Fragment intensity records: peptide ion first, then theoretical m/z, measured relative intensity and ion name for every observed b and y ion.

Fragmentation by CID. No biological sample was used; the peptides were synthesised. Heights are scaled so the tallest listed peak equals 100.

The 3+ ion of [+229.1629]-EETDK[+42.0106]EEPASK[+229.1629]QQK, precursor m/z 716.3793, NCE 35
#1 275.171 1 (y2)
#2 359.213 8 (b1)
#3 380.748 5 (y4++)
#4 403.230 3 (y3)
#5 424.264 11 (y5++)
#6 437.721 4 (b5++)
#7 459.782 4 (y6++)
#8 488.255 10 (b2)
#9 502.243 5 (b6++)
#10 508.309 65 (y7++)
#11 566.764 5 (b7++)
#12 572.830 19 (y8++)
#13 589.303 6 (b3)
#14 615.290 12 (b8++)
#15 637.351 9 (y9++)
#16 650.809 11 (b9++)
#17 694.325 100 (b10++)
#18 704.330 61 (b4)
#19 722.404 8 (y10++)
#20 760.488 6 (y4)
#21 779.917 1 (y11++)
#22 830.441 10 (y12++)
#23 847.520 16 (y5)
#24 872.954 23 (b11++)
#25 874.436 33 (b5)
#26 894.962 6 (y13++)
#27 918.557 6 (y6)
#28 936.983 19 (b12++)
#29 1001.012 15 (b13++)
#30 1003.478 32 (b6)
#31 1015.610 37 (y7)
#32 1132.521 48 (b7)
#33 1144.652 5 (y8)
#34 1273.695 8 (y9)
#35 1300.611 3 (b9)

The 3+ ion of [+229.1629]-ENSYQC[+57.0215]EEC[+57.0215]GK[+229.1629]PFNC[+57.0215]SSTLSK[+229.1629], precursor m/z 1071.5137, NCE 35
#1 359.213 5 (b1)
#2 376.276 18 (y1)
#3 463.308 9 (y2)
#4 473.256 5 (b2)
#5 560.288 5 (b3)
#6 576.392 9 (y3)
#7 677.440 9 (y4)
#8 685.353 5 (y10++)
#9 723.351 9 (b4)
#10 764.472 9 (y5)
#11 851.504 27 (y6)
#12 863.982 9 (y11++)
#13 892.492 23 (y12++)
#14 922.421 100 (b11++)
#15 970.948 18 (b12++)
#16 972.508 27 (y13++)
#17 1011.534 41 (y7)
#18 1037.029 23 (y14++)
#19 1044.482 27 (b13++)
#20 1101.550 9 (y15++)
#21 1125.577 14 (y8)
#22 1140.483 18 (b7)
#23 1181.566 18 (y16++)
#24 1225.035 5 (b16++)
#25 1245.595 9 (y17++)
#26 1268.551 5 (b17++)
#27 1269.526 27 (b8)
#28 1319.075 9 (b18++)
#29 1327.127 9 (y18++)
#30 1369.698 73 (y10)
#31 1370.643 45 (y19++)
#32 1375.617 14 (b19++)
#33 1419.133 14 (b20++)
#34 1427.664 27 (y20++)
#35 1429.556 14 (b9)
#36 1486.578 9 (b10)
#37 1843.835 14 (b11)

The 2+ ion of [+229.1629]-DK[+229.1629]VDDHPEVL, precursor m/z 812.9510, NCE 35
#1 345.197 19 (b1)
#2 412.693 1 (y7++)
#3 457.266 18 (y4)
#4 516.292 29 (b5++)
#5 584.822 28 (b6++)
#6 594.325 17 (y5)
#7 633.348 10 (b7++)
#8 640.856 16 (y9++)
#9 697.869 59 (b8++)
#10 702.455 25 (b2)
#11 709.352 20 (y6)
#12 747.404 100 (b9++)
#13 801.523 5 (b3)
#14 824.378 5 (y7)
#15 916.550 40 (b4)
#16 923.447 10 (y8)
#17 1031.577 69 (b5)
#18 1168.636 30 (b6)
#19 1280.705 10 (y9)
#20 1394.732 7 (b8)

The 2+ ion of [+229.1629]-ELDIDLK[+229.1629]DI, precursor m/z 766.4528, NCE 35
#1 359.213 8 (b1)
#2 472.297 5 (b2)
#3 473.295 2 (y6++)
#4 587.324 40 (b3)
#5 604.387 7 (y3)
#6 643.392 18 (b7++)
#7 700.906 100 (b8++)
#8 717.471 38 (y4)
#9 815.435 42 (b5)
#10 832.498 9 (y5)
#11 928.519 4 (b6)
#12 945.582 28 (y6)
#13 1060.609 7 (y7)
#14 1173.693 7 (y8)

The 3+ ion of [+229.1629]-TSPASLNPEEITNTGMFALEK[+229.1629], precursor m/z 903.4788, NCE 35
#1 331.218 10 (b1)
#2 345.223 5 (y4++)
#3 376.276 100 (y1)
#4 418.250 20 (b2)
#5 505.318 90 (y2)
#6 515.303 10 (b3)
#7 586.340 30 (b4)
#8 618.402 85 (y3)
#9 620.334 20 (y9++)
#10 670.858 15 (y10++)
#11 673.372 25 (b5)
#12 689.440 85 (y4)
#13 727.400 25 (y11++)
#14 786.456 70 (b6)
#15 791.921 35 (y12++)
#16 836.508 90 (y5)
#17 856.442 35 (y13++)
#18 961.990 25 (y15++)
#19 967.548 40 (y6)
#20 997.552 10 (b8)
#21 1018.532 15 (y16++)
#22 1024.570 60 (y7)
#23 1062.048 25 (y17++)
#24 1097.567 10 (y18++)
#25 1125.618 30 (y8)
#26 1126.594 30 (b9)
#27 1146.093 10 (y19++)
#28 1189.609 10 (y20++)
#29 1239.661 40 (y9)
#30 1255.637 30 (b10)
#31 1340.708 10 (y10)
#32 1368.721 40 (b11)
#33 1469.769 10 (b12)
#34 1583.811 10 (b13)
#35 1684.859 5 (b14)

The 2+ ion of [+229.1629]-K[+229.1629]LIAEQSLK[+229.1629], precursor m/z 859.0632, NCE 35
#1 376.276 83 (y1)
#2 417.250 2 (y5++)
#3 442.820 1 (b4++)
#4 452.769 2 (y6++)
#5 489.360 24 (y2)
#6 507.342 3 (b5++)
#7 565.853 1 (y8++)
#8 571.371 13 (b6++)
#9 576.392 47 (y3)
#10 587.428 100 (b1)
#11 614.887 18 (b7++)
#12 671.429 16 (b8++)
#13 700.512 72 (b2)
#14 704.450 61 (y4)
#15 813.596 71 (b3)
#16 833.493 38 (y5)
#17 884.633 38 (b4)
#18 904.530 77 (y6)
#19 1013.676 68 (b5)
#20 1017.614 51 (y7)
#21 1130.698 84 (y8)
#22 1141.734 35 (b6)
#23 1228.767 23 (b7)
#24 1341.851 42 (b8)

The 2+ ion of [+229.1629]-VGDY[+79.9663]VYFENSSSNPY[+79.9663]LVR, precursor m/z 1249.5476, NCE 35
#1 386.260 4 (b2)
#2 387.271 4 (y3)
#3 501.287 57 (b3)
#4 630.301 3 (y4)
#5 727.354 100 (y5)
#6 744.317 19 (b4)
#7 746.827 1 (y12++)
#8 828.359 1 (y13++)
#9 841.397 22 (y6)
#10 843.385 35 (b5)
#11 877.893 3 (y14++)
#12 928.429 25 (y7)
#13 999.408 3 (y15++)
#14 1006.448 48 (b6)
#15 1015.461 24 (y8)
#16 1056.921 3 (y16++)
#17 1085.432 7 (y17++)
#18 1102.493 31 (y9)
#19 1153.517 37 (b7)
#20 1216.536 61 (y10)
#21 1282.559 44 (b8)
#22 1345.578 9 (y11)
#23 1396.602 33 (b9)
#24 1483.634 8 (b10)
#25 1492.647 32 (y12)
#26 1570.666 3 (b11)
#27 1655.710 35 (y13)
#28 1657.698 7 (b12)
#29 1754.779 24 (y14)
#30 1771.741 53 (b13)
#31 1997.808 21 (y15)

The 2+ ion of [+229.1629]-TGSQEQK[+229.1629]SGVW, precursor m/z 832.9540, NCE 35
#1 331.218 3 (b1)
#2 388.239 2 (b2)
#3 475.271 2 (b3)
#4 595.822 8 (y8++)
#5 603.330 4 (b4)
#6 609.348 19 (b7++)
#7 639.338 7 (y9++)
#8 652.864 17 (b8++)
#9 667.849 4 (y10++)
#10 681.375 58 (b9++)
#11 730.909 100 (b10++)
#12 732.373 16 (b5)
#13 805.477 8 (y5)
#14 860.431 6 (b6)
#15 933.536 9 (y6)
#16 1062.578 5 (y7)
#17 1190.637 2 (y8)
#18 1217.689 1 (b7)
#19 1277.669 2 (y9)
#20 1304.721 2 (b8)
#21 1334.690 6 (y10)

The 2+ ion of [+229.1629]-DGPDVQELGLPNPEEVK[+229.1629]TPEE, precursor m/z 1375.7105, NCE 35
#1 402.219 1 (b2)
#2 614.298 60 (b4)
#3 713.367 16 (b5)
#4 832.461 16 (y5)
#5 841.425 18 (b6)
#6 931.530 13 (y6)
#7 970.468 38 (b7)
#8 1060.572 10 (y7)
#9 1083.552 38 (b8)
#10 1138.612 22 (b17++)
#11 1140.573 62 (b9)
#12 1175.105 4 (y19++)
#13 1189.615 26 (y8)
#14 1203.615 1 (y20++)
#15 1237.663 4 (b19++)
#16 1253.657 100 (b10)
#17 1286.668 36 (y9)
#18 1302.184 4 (b20++)
#19 1350.710 3 (b11)
#20 1400.711 3 (y10)
#21 1464.753 29 (b12)
#22 1497.763 95 (y11)
#23 1610.848 9 (y12)
#24 1667.869 26 (y13)
#25 1690.849 7 (b14)
#26 1780.953 12 (y14)
#27 1819.891 10 (b15)
#28 1909.996 5 (y15)
#29 1918.960 9 (b16)

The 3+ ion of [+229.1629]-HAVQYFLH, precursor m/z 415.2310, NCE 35
#1 156.077 25 (y1)
#2 184.118 2 (b1++)
#3 219.637 19 (b2++)
#4 269.161 56 (y2)
#5 290.150 5 (y4++)
#6 333.200 100 (b4++)
#7 354.179 27 (y5++)
#8 367.229 39 (b1)
#9 403.713 48 (y6++)
#10 438.266 64 (b2)
#11 439.232 16 (y7++)
#12 488.266 41 (b6++)
#13 537.335 56 (b3)
#14 544.808 22 (b7++)
#15 579.293 58 (y4)
#16 665.393 12 (b4)
#17 707.351 47 (y5)
#18 806.420 2 (y6)
#19 828.457 3 (b5)

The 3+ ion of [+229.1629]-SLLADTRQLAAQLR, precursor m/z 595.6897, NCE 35
#1 493.795 1 (b7++)
#2 528.817 100 (y9++)
#3 543.370 1 (b3)
#4 558.336 1 (y5)
#5 614.407 1 (b4)
#6 729.434 33 (b5)
#7 749.433 2 (b12++)
#8 799.478 1 (y7)
#9 805.975 1 (b13++)